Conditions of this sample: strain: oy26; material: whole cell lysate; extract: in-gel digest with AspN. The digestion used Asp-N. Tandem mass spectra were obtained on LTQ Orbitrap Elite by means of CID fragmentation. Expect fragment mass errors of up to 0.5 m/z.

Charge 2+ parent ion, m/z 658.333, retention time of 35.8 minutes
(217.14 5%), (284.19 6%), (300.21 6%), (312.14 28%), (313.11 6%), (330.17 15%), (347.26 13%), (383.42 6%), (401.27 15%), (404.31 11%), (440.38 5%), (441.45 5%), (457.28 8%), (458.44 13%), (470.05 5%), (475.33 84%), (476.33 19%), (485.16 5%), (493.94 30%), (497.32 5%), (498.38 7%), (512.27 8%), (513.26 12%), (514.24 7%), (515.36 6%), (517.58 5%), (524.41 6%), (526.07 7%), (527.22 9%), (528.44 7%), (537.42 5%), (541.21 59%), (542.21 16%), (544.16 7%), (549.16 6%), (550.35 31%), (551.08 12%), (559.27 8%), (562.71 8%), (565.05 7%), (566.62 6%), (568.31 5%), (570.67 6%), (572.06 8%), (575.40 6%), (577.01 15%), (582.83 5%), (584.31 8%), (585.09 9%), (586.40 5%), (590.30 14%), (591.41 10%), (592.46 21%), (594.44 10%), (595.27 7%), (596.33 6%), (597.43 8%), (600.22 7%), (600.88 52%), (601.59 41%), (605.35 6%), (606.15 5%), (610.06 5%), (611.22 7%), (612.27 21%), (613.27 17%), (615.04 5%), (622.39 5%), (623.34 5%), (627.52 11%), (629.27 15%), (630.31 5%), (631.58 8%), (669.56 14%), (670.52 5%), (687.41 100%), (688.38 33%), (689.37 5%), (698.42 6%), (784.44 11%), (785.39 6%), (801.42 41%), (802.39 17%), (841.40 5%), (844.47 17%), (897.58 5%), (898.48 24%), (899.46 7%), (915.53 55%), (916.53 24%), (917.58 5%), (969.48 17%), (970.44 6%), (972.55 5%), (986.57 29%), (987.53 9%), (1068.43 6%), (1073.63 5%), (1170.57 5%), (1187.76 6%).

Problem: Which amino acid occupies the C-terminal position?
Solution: Lysine, K.

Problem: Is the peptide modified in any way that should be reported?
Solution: No, there is none to report.

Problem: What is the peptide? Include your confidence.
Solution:
#1 DTLANNPDARTK, almost certain, 99%

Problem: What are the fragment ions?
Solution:
404.31 → y3
475.33 → y4
590.30 → y5
687.41 → y6
801.42 → y7
915.53 → y8
458.44 → y8^2
986.57 → y9
493.94 → y9^2
550.35 → y10^2
600.88 → y11^2
217.14 → b2
330.17 → b3
401.27 → b4
629.27 → b6
841.40 → b8
457.28 → y4-18
784.44 → y7-17
898.48 → y8-17
969.48 → y9-17
312.14 → b3-18
497.32 → b5-18
498.38 → b5-17
611.22 → b6-18
612.27 → b6-17
698.42 → a7
476.33 → y4 13C
630.31 → b6 13C
688.38 → y6 13C
785.39 → y7-17 13C
802.39 → y7 13C
899.46 → y8-17 13C
916.53 → y8 13C
970.44 → y9-17 13C
987.53 → y9 13C

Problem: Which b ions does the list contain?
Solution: b2, b3, b4, b6 and b8.

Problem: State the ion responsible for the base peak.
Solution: m/z 687.41, ion y6, the last 6 residues (PDARTK), charge 1+.

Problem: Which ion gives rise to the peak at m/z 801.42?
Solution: m/z 801.42, ion y7, the last 7 residues (NPDARTK), charge 1+.